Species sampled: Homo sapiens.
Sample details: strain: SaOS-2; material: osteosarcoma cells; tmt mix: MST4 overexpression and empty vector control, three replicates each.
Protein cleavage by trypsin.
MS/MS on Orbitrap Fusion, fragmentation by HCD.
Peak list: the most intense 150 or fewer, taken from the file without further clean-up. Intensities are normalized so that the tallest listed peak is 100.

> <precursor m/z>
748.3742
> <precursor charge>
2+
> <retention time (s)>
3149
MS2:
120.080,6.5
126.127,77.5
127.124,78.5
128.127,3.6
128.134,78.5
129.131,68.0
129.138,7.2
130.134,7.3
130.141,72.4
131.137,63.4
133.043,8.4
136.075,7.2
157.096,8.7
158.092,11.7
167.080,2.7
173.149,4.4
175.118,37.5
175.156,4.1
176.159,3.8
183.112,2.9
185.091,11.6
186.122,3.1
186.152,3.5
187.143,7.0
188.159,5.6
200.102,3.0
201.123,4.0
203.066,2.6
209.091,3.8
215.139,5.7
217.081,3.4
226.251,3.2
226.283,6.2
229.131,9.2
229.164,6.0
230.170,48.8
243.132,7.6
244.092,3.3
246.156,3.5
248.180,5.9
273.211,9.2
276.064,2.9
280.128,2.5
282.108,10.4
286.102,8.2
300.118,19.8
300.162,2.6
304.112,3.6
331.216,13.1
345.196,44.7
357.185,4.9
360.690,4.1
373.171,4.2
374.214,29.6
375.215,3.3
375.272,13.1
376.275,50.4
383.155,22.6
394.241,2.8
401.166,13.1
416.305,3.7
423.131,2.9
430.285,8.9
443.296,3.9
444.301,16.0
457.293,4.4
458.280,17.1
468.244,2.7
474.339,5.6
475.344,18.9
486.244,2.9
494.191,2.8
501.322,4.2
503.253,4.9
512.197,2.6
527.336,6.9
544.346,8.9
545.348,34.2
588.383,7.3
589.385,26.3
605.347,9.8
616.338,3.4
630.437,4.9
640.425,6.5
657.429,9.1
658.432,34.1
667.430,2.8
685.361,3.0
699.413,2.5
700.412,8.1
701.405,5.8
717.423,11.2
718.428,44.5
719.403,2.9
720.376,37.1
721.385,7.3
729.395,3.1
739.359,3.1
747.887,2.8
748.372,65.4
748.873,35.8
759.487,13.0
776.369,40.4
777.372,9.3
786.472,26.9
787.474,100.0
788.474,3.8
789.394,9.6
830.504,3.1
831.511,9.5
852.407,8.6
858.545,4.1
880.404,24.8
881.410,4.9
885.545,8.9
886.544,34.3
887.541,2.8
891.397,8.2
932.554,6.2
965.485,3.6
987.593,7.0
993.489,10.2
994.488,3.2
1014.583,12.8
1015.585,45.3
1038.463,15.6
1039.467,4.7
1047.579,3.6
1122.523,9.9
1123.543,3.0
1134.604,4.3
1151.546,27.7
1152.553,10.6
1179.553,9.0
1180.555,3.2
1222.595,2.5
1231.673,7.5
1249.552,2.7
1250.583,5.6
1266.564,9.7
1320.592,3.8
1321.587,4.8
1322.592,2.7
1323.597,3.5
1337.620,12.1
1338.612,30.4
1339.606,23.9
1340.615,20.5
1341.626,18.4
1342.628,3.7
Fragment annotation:
175.118: y(1) +R
246.156: y(2) +A
374.214: y(4) +GA
503.253: y(5) +E
616.338: y(6) +L
776.369: y(7) +C[+57.0215]
891.397: y(8) +D
1038.463: y(9) +F
1151.546: y(10) +I
345.196: b(1) +[+229.1629]-D
458.280: b(2) +I
605.347: b(3) +F
720.376: b(4) +D
880.404: b(5) +C[+57.0215]
993.489: b(6) +L
1122.523: b(7) +E
1179.553: b(8) +G
1250.583: b(9) +A
158.092: y(1)-17
229.131: y(2)-17
300.162: y(3)-17
357.185: y(4)-17
430.285: a(2)
852.407: a(5)
1222.595: a(9)
739.359: precursor-18^2
748.372: precursor^2
200.102: internal GAA
423.131: internal FDC[+57.0215]
120.080: F immonium
133.043: C(cam) immonium
230.170: intact tag
126.127: reporter ion
127.124: reporter ion
128.127: reporter ion
128.134: reporter ion
129.131: reporter ion
129.138: reporter ion
130.134: reporter ion
130.141: reporter ion
131.137: reporter ion
375.215: y(4) isotope
721.385: b(4) isotope
748.873: precursor^2 isotope
777.372: y(7) isotope
881.410: b(5) isotope
994.488: b(6) isotope
1039.467: y(9) isotope
1152.553: y(10) isotope
1180.555: b(8) isotope
Best match: [+229.1629]-DIFDC[+57.0215]LEGAAR
Certainty: 0.99
Formula: C61[13C]4H103N16[15N]O21S | Bonds covered: 10 of 10 | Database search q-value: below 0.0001 | Measured neutral mass: 1494.734 Da